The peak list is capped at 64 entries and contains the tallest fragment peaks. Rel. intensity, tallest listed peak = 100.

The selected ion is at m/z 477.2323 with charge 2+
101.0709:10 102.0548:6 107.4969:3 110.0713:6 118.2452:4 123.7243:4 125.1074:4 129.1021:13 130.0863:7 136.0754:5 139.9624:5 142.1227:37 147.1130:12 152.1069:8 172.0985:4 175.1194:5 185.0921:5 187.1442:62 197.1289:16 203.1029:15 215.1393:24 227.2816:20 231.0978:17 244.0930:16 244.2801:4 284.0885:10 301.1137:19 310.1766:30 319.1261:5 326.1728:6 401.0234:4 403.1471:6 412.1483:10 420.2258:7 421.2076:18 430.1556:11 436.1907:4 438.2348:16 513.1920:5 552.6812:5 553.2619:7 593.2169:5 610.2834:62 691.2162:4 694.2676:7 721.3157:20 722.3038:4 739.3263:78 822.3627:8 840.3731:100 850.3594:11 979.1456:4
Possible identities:
- ITEGDQYK 0.99
Formula: C41H64N10O16; Precursor error: -0.1 ppm; Intensity explained: 77%; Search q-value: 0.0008; Observed mass: 952.450 Da; Termini: one end was not made by the enzyme; Order not shown by the fragments: none
Peaks accounted for:
mz,ion
840.3731,y7
739.3263,y6
187.1442,a2
610.2834,y5
310.1766,y2
215.1393,b2
721.3157,y6-H2O
301.1137,int GDQ
421.2076,y3-NH3
231.0978,int TE
438.2348,y3
197.1289,b2-H2O
244.0930,int DQ
203.1029,int TE-CO
129.1021,y1-H2O
147.1130,y1
430.1556,int EGDQ
101.0709,imm Q
822.3627,y7-H2O
420.2258,y3-H2O
553.2619,y4
130.0863,y1-NH3
102.0548,imm E
326.1728,b3-H2O
403.1471,int TEGD
136.0754,imm Y
722.3038,y6-NH3

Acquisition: Protein digestion was performed with trypsin. Spectra were acquired by HCD fragmentation.